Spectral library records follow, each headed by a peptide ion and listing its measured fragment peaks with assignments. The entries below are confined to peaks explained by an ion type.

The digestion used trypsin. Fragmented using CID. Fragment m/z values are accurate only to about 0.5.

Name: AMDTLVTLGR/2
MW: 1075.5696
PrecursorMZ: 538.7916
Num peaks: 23
203.11 53 b2
232.18 68 y2
318.19 86 b3
345.33 104 y3
391.34 29 a4
401.29 109 b4-H2O
446.38 630 y4
447.33 49 y4 iso1
545.36 999 y5
546.32 99 y5 iso1
613.26 93 b6-H2O
631.31 284 b6
632.35 34 b6 iso1
658.47 193 y6
659.47 39 y6 iso1
714.47 36 b7-H2O
732.43 59 b7
759.50 112 y7
827.47 68 b8-H2O
845.50 59 b8
856.53 123 y8-H2O
874.54 341 y8
875.59 49 y8 iso1
Est. probability: 0.99